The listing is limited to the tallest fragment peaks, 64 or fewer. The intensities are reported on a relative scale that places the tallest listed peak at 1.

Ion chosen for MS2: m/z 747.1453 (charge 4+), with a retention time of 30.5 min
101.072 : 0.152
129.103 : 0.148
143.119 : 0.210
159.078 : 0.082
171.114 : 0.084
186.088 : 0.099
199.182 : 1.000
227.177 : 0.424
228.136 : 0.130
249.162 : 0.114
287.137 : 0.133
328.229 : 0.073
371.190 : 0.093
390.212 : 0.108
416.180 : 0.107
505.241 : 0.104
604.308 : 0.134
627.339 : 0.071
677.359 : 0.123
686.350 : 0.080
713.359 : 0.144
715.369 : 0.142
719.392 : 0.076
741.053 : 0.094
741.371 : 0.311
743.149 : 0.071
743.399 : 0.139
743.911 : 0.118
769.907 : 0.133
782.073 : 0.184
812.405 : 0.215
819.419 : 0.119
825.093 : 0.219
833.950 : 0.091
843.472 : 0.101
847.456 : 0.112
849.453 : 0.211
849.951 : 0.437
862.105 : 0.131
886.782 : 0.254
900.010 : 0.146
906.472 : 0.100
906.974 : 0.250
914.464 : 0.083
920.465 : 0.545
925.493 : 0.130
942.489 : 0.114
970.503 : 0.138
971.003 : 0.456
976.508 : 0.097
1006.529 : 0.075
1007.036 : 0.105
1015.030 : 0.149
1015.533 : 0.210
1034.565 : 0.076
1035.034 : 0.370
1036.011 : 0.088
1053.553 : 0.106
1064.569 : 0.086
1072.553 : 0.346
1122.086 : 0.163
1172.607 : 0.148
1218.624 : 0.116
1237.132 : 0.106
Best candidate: LITGQETVDSGAFKLGDTVQLAHVDQSR
Chance of being right: 99%
Modified residues: none
Theoretical neutral mass: 2984.5203 Da
Mass error: +10.6 ppm
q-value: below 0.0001
Neutral mass: 2984.552 Da
Stretches of unproven order: G4-Q5, S10-F13, G16-D17, T18-V19, Q26-R28
Matched peaks: 390.212 = y3 +QSR; 505.241 = y4 +D; 604.308 = y5 +V; 741.371 = y6 +H; 371.190 = y6 2+; 812.405 = y7 +A; 925.493 = y8 +L; 1053.553 = y9 +Q; 627.339 = y11 2+ +TV; 713.359 = y13 2+ +GD; 769.907 = y14 2+ +L; 833.950 = y15 2+ +K; 1015.030 = y19 2+; 1072.553 = y20 2+ +D; 715.369 = y20 3+; 1122.086 = y21 2+ +V; 1172.607 = y22 2+ +T; 782.073 = y22 3+; 1237.132 = y23 2+ +E; 825.093 = y23 3+; 886.782 = y25 3+ +GQ; 920.465 = y26 3+ +T; 227.177 = b2 +LI; 328.229 = b3 +T; 743.399 = b7; 1006.529 = y19-NH3 2+; 199.182 = a2; 143.119 = int(LG-CO); 159.078 = int(TG); 171.114 = int(LG); 186.088 = int(GQ); 228.136 = int(VQ); 287.137 = int(TGQ); 416.180 = int(TGQE); 101.072 = Imm-Q; 1007.036 = y19-NH3 2+ isotope; 1015.533 = y19 2+ isotope

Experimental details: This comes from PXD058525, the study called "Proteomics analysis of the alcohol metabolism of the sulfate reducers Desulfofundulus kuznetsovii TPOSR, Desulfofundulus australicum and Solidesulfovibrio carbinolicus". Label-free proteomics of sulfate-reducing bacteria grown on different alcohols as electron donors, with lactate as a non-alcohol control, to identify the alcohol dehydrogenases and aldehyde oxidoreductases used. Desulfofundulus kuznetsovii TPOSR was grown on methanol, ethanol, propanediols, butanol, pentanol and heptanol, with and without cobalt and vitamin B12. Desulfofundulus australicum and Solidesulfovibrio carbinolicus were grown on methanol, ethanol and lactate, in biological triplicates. Sample details: material: cells; genotype: wild type; treatment: electron donor: methanol; dose: 20 mM; medium: sulfate basal medium with cobalt and vitamin B12; time: mid-exponential phase. Digestion of the proteins employed trypsin. The peptide ions were fragmented by HCD; the mass spectrometer was Orbitrap Exploris 480.